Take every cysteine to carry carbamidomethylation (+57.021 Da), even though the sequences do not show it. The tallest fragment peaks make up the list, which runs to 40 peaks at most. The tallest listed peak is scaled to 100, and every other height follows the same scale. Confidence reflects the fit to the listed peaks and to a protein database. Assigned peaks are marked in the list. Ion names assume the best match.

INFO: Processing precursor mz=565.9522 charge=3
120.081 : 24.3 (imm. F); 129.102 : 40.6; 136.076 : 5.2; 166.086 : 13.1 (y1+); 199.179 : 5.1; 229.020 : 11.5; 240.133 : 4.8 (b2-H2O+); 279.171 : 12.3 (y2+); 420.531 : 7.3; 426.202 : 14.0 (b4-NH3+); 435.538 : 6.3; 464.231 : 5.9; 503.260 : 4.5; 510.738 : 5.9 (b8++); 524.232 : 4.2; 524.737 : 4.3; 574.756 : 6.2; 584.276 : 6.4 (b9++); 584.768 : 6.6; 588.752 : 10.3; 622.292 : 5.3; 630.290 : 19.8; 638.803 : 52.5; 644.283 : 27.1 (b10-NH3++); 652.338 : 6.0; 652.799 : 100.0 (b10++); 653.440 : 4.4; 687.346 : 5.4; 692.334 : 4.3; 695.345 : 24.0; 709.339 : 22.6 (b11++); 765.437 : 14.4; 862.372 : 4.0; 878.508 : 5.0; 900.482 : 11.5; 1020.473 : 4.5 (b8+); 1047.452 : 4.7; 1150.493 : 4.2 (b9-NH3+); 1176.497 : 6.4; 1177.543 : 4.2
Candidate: KEGQCNFRFHILF [0.90]
PTMs: only the fixed ones; Theoretical neutral mass: 1694.8351 Da; Precursor error: -0.2 ppm; Intensity explained: 45%; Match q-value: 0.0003; Protein match: Neural cell adhesion molecule L1 (L1CAM, P32004); Precursor neutral mass: 1694.835 Da

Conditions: Species sampled: Homo sapiens. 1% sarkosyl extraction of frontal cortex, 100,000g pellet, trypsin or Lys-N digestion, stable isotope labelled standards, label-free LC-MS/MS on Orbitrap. Recorded for this sample: material: frontal cortex; clinical group: Alzheimer's disease. For digestion, Lys-N was used. The spectra come from Orbitrap Eclipse, and fragmentation was by HCD.